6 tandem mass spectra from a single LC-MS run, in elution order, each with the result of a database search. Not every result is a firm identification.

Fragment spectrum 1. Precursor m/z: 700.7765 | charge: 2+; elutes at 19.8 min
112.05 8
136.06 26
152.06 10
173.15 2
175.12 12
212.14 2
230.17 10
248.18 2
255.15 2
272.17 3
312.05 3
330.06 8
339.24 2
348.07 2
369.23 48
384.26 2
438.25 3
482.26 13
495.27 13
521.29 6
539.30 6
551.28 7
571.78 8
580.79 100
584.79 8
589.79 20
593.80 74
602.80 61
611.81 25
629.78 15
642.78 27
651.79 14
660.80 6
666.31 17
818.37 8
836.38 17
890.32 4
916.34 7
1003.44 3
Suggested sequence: unidentified
Neutral mass: 1399.538 Da

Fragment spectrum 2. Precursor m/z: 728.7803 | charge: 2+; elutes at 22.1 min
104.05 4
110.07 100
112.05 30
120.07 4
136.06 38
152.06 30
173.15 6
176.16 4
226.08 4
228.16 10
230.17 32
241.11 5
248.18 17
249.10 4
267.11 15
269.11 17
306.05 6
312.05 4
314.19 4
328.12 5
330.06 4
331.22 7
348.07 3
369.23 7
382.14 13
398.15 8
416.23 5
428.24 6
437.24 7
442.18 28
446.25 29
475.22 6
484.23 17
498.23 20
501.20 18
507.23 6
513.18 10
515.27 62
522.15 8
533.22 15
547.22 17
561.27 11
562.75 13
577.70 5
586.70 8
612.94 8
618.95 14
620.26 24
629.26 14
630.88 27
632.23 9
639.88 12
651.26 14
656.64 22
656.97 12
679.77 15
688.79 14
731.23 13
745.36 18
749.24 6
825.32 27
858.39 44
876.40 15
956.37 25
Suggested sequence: [TMT6plex]-TDS[Phospho]PDMHEDT 0.95
PTMs: a TMT 6/10/11-plex tag on the N-terminus and phosphorylation on S3
Backbone bonds with an ion: 6 of 9
Neutral mass: 1455.546 Da
Residues the ladder does not order: S3-D5, E8-D9
Fragment matches: 120.07 y1 | 501.20 y4 | 632.23 y5 | 331.22 b1 | 446.25 b2 | 825.32 b5 | 956.37 b6 | 547.22 b7^2+ | 428.24 b2-H2O | 515.27 b3-H3PO4 | 858.39 b6-H3PO4 | 498.23 b7-H3PO4^2+ | 562.75 b8-H3PO4^2+ | 620.26 b9-H3PO4^2+ | 241.11 int. MH-CO | 249.10 int. HE-H2O | 267.11 int. HE | 269.11 int. MH | 382.14 int. HED | 398.15 int. MHE | 513.18 int. DMHE | 104.05 imm(M) | 110.07 imm(H) | 230.17 tag ion

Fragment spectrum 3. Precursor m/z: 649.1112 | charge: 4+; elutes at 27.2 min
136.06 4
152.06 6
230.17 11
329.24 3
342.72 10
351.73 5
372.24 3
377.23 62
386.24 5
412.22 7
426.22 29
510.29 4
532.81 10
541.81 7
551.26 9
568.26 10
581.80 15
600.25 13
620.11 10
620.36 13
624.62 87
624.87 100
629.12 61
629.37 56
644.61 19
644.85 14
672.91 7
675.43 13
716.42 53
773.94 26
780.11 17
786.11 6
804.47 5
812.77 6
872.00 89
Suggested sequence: [TMT6plex]-VAQRS[Phospho]PVDSGTILREPTTK[TMT6plex] 0.90
PTMs: a TMT 6/10/11-plex tag on the N-terminus, phosphorylation on S5 and a TMT 6/10/11-plex tag on K19
Backbone bonds with an ion: 8 of 18
Neutral mass: 2592.416 Da
Residues the ladder does not order: A2-R4, P6-V7, G10-R14, P16-K19
Fragment matches: 675.43 y4 | 804.47 y5 | 672.91 y10^2+ | 716.42 y11^2+ | 773.94 y12^2+ | 872.00 y14^2+ | 329.24 b1 | 342.72 b4^2+ | 426.22 b5^2+ | 581.80 b8^2+ | 377.23 b5-H3PO4^2+ | 532.81 b8-H3PO4^2+ | 624.62 precursor-H3PO4^4+ | 644.61 precursor-H2O^4+ | 644.85 precursor-NH3^4+ | 230.17 tag ion | 624.87 precursor-H3PO4^4+ isotope

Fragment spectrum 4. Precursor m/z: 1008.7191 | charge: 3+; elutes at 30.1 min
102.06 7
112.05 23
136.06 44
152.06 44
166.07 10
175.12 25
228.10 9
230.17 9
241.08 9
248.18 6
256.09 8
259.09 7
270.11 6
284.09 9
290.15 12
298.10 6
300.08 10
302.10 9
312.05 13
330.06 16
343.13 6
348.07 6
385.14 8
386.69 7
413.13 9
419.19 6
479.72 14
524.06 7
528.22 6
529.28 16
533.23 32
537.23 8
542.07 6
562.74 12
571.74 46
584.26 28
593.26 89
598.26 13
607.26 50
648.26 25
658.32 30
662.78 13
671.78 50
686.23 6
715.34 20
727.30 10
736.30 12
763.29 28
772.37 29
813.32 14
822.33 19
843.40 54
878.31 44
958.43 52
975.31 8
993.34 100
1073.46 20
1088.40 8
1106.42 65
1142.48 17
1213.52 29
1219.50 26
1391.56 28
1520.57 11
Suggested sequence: [TMT6plex]-M[Oxidation]ES[Phospho]EGGADDSAEEGDLLDDDDNEDR 0.95
PTMs: a TMT 6/10/11-plex tag on the N-terminus, oxidation on M1 and phosphorylation on S3
Backbone bonds with an ion: 11 of 24
Neutral mass: 3023.135 Da
Residues the ladder does not order: M1-E13, G14-D15
Fragment matches: 175.12 y1 | 290.15 y2 | 419.19 y3 | 533.23 y4 | 648.26 y5 | 763.29 y6 | 878.31 y7 | 993.34 y8 | 1106.42 y9 | 1219.50 y10 | 1391.56 y12 | 302.10 int. ADD | 102.06 imm(E) | 230.17 tag ion

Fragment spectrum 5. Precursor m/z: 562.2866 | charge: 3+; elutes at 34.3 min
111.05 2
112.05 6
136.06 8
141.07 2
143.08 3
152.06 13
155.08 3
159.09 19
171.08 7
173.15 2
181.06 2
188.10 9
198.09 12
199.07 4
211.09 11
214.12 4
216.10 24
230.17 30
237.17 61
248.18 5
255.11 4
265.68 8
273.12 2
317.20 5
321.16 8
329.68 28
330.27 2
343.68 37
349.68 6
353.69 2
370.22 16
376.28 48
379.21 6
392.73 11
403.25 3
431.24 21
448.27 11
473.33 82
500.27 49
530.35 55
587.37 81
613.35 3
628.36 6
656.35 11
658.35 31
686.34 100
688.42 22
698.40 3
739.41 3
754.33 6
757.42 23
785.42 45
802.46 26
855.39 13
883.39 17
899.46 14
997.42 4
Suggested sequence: [TMT6plex]-SNS[Phospho]WVNTGGPK[TMT6plex] 0.99
PTMs: a TMT 6/10/11-plex tag on the N-terminus, phosphorylation on S3 and a TMT 6/10/11-plex tag on K11
Backbone bonds with an ion: 8 of 10
Neutral mass: 1683.838 Da
Residues the ladder does not order: S3-V5
Fragment matches: 376.28 y1 | 473.33 y2 | 237.17 y2^2+ | 530.35 y3 | 265.68 y3^2+ | 587.37 y4 | 688.42 y5 | 802.46 y6 | 317.20 b1 | 431.24 b2 | 883.39 b5 | 392.73 y6-H2O^2+ | 500.27 b3-H3PO4 | 686.34 b4-H3PO4 | 785.42 b5-H3PO4 | 899.46 b6-H3PO4 | 403.25 a2 | 855.39 a5 | 155.08 int. GP | 188.10 int. NT-CO | 198.09 int. NT-H2O | 214.12 int. VN | 216.10 int. NT | 255.11 int. NTG-H2O | 273.12 int. NTG | 230.17 tag ion

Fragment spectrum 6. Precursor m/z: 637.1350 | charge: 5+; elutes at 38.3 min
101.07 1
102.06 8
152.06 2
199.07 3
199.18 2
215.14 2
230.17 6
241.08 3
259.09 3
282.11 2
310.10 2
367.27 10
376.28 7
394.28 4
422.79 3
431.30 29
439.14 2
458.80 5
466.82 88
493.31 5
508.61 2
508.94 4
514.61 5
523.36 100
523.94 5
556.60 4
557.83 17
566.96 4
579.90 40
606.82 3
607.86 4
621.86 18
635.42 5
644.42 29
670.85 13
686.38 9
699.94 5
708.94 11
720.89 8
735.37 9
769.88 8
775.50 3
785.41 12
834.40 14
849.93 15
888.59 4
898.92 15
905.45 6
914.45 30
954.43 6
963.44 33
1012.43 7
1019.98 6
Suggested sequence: [TMT6plex]-SLK[TMT6plex]ES[Phospho]EQES[Phospho]EEEILAQK[TMT6plex]K[TMT6plex] 0.90; [TMT6plex]-S[Phospho]LK[TMT6plex]ESEQES[Phospho]EEEILAQK[TMT6plex]K[TMT6plex] 0.05
The doubt is over which residue is modified.
PTMs: a TMT 6/10/11-plex tag on the N-terminus, a TMT 6/10/11-plex tag on K3, phosphorylation on S5, phosphorylation on S9, a TMT 6/10/11-plex tag on K17 and a TMT 6/10/11-plex tag on K18
Backbone bonds with an ion: 13 of 17
Neutral mass: 3180.639 Da
Residues the ladder does not order: S1-K3, S5-E6, S9-E10
Fragment matches for the leading candidate: 376.28 y1 | 367.27 y2^2+ | 431.30 y3^2+ | 466.82 y4^2+ | 523.36 y5^2+ | 579.90 y6^2+ | 644.42 y7^2+ | 708.94 y8^2+ | 394.28 b3^2+ | 458.80 b4^2+ | 606.82 b6^2+ | 670.85 b7^2+ | 735.37 b8^2+ | 1012.43 b12^2+ | 422.79 y3-NH3^2+ | 635.42 y7-H2O^2+ | 699.94 y8-H2O^2+ | 493.31 b5-H3PO4^2+ | 557.83 b6-H3PO4^2+ | 621.86 b7-H3PO4^2+ | 686.38 b8-H3PO4^2+ | 769.88 b9-H3PO4^2+ | 834.40 b10-H3PO4^2+ | 898.92 b11-H3PO4^2+ | 963.44 b12-H3PO4^2+ | 1019.98 b13-H3PO4^2+ | 241.08 int. EE-H2O | 259.09 int. EE | 101.07 imm(Q) | 102.06 imm(E) | 230.17 tag ion

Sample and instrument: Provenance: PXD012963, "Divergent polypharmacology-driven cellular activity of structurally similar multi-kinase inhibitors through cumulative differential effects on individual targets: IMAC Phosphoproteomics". Derived from Homo sapiens. Conditions of this sample: strain: NCI-H1155; material: cells; health: lung cancer cell line; dose: 1 µM; time: 3 h; extract: IMAC phosphopeptide enrichment; tmt channels: DMSO vehicle, foretinib, cabozantinib (duplicates each). The proteins were cleaved with trypsin. Note that the instrument was Q Exactive.